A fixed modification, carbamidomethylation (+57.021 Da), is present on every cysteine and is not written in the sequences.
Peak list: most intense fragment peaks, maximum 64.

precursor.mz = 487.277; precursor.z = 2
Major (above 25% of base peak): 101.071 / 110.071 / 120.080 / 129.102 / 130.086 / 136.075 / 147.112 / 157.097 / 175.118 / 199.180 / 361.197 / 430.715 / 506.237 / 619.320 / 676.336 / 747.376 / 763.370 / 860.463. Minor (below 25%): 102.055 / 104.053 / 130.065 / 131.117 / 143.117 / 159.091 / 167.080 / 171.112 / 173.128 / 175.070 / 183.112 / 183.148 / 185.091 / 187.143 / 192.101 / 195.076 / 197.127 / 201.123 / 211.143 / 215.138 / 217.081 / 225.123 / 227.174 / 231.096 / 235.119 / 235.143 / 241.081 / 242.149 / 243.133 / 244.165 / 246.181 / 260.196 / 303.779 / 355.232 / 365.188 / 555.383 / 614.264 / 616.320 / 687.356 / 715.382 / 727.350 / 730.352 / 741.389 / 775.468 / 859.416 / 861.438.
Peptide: ILQIAMER, very high
Modifications: none; Intensity explained: 33%; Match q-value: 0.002; Protein match: Probable inactive 1-aminocyclopropane-1-carboxylate synthase-like protein 2 (LOC116308956, A0A6P8JCK1); Position in protein: 351-358; Observed mass: 972.539 Da; Residues whose order the peaks leave open: A5-E7
Matched peaks: y1 175.118, y4 506.237, y5 619.320, y6 747.376, y7 860.463, b2 227.174, b3 355.232, y6-NH3 730.352, y6-H2O^2 365.188, a2 199.180, imm Q 101.071, imm E 102.055, imm M 104.053

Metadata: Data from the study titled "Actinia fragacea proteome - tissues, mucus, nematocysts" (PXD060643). Species sampled: Actinia fragacea. The peptides result from digestion with trypsin. The peptide ions were fragmented by HCD; the mass spectrometer was Q Exactive HF.